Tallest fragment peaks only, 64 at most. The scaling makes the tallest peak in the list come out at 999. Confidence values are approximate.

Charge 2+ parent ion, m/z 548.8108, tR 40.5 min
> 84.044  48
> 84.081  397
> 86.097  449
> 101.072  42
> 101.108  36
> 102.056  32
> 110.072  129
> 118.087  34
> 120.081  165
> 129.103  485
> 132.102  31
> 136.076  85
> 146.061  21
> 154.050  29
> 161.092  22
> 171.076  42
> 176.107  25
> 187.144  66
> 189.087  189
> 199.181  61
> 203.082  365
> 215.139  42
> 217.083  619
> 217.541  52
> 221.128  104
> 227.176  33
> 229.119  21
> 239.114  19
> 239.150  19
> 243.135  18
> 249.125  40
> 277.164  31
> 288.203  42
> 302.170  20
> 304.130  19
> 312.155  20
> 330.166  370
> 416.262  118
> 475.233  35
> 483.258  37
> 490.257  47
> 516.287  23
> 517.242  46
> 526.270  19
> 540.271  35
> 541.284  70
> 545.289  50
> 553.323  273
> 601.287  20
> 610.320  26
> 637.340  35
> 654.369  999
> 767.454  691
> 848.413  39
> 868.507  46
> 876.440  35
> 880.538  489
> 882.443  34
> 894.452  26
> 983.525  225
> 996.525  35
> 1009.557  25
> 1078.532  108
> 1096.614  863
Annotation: 132.102 is y1, 288.203 is y2, 416.262 is y3, 553.323 is y4, 277.164 is y4++, 654.369 is y5, 767.454 is y6, 880.538 is y7, 217.083 is b2, 330.166 is b3, 483.258 is b8++, 637.340 is y5-NH3, 312.155 is b3-H2O, 189.087 is a2, 302.170 is a3, 1096.614 is precursor, 187.144 is IT-CO internal, 199.181 is LI-CO internal, 215.139 is IT internal, 227.176 is LI internal, 239.114 is TH internal, 243.135 is EL internal, 84.044 is immonium E-H2O, 86.097 is immonium L/I, 101.072 is immonium Q, 102.056 is immonium E, 110.072 is immonium H
Call: SELITHQRI - very strong
Mods: none
Explained intensity: 66%
Backbone bonds with an ion: 7 of 8
Measured neutral mass: 1095.607 Da

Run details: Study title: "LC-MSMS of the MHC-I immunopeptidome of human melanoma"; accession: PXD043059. The sample was sourced from Homo sapiens. Experimental condition: extract: MHC class I immunoprecipitated peptides. Which protease was used? None; the peptides were measured undigested. What were the spectra measured on? orbitrap.